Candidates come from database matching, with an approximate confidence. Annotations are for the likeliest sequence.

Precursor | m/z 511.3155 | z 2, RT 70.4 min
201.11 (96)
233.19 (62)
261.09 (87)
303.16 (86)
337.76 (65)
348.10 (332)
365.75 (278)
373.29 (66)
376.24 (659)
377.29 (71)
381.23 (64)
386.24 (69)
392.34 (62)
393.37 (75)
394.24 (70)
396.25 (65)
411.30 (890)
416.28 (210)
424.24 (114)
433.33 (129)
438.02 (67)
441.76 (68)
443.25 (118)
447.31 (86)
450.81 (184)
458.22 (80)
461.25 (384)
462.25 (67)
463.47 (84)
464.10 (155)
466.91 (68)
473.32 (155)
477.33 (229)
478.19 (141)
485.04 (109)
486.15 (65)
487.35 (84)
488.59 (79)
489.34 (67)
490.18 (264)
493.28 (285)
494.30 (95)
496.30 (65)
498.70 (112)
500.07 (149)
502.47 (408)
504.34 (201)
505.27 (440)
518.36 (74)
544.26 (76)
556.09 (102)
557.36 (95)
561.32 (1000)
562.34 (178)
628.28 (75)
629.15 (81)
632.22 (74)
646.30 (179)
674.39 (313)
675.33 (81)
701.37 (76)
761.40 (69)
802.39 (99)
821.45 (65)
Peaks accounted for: y3 = 561.32; y5++ = 411.30; y1 = 376.24; parent-H2O++ = 502.47; b4 = 461.25; b3 = 348.10; y4 = 674.39; y2 = 504.34; b6 = 646.30; y3 13C = 562.34; b4-H2O = 443.25; b2 = 201.11; y4 13C = 675.33; y3-NH3 = 544.26; b6-H2O = 628.28; b5 = 518.36; y1 13C = 377.29; b4 13C = 462.25; y4++ = 337.76; y5 = 821.45
Proposed sequence: SLFLGQK[+229.1629]
Reliability: 0.98
PTMs: a TMT 6/10/11-plex tag on K7
Error: -0.6 ppm
Intensity explained: 51%
Cleavages seen: 5 of 6
Source protein: Core histone macro-H2A.1 (MACROH2A1, O75367)
Position in protein: 190-196
Species: Homo sapiens
Order taken from the database: S1-L2

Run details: The origin of the sample is Homo sapiens. The sample: strain: SH-SY5Y; material: cell lysate; extract: streptavidin enrichment of probe-labelled proteins. The digestion used trypsin. How were the spectra acquired? On Orbitrap Fusion Lumos, using CID. Fragments were measured at unit resolution, so match them within 0.5 m/z.